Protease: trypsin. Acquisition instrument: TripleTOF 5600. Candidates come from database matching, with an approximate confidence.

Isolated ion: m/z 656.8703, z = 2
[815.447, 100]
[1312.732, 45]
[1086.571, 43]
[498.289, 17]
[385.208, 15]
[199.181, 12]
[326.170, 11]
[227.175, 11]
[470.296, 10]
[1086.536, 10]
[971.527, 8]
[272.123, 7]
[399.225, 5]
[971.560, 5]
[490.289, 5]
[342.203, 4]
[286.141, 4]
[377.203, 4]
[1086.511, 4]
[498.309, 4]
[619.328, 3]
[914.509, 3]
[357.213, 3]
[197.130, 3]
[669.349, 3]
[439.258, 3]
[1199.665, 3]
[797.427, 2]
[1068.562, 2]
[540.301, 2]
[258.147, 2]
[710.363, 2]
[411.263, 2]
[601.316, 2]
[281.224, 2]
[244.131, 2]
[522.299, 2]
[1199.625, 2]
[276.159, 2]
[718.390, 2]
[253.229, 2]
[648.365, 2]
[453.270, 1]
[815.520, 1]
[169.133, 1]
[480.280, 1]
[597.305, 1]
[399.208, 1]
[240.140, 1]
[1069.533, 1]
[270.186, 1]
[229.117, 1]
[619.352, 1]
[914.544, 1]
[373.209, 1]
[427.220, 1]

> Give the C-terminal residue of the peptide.
Lysine, written K.

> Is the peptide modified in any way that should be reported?
No modifications to list.

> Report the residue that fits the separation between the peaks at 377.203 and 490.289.
That is a gap of 113.086, so it matches leucine or isoleucine (L/I) (residue mass 113.084).

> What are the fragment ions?
276.159: y2, 377.203: y3, 490.289: y4, 619.328: y5, 718.390: y6, 815.447: y7, 914.509: y8, 971.527: y9, 1086.571: y10, 1199.665: y11, 227.175: b2, 342.203: b3, 399.225: b4, 498.289: b5, 258.147: y2-H2O, 601.316: y5-H2O, 797.427: y7-H2O, 1068.562: y10-H2O, 1069.533: y10-NH3, 480.280: b5-H2O, 199.181: a2, 470.296: a5, 648.365: prec-NH3^2, 1312.732: prec, 169.133: int(VP-CO), 197.130: int(VP), 229.117: int(ID), 272.123: int(DGV), 286.141: int(IDG), 326.170: int(PVE), 385.208: int(IDGV), 439.258: int(PVEI), 540.301: int(PVEIT), 669.349: int(PVEITE)

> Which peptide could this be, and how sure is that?
IIDGVPVEITEK
Probability: 0.99

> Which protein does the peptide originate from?
Periostin (Postn, Q62009), residues 738 to 749.

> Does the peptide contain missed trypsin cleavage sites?
It has none.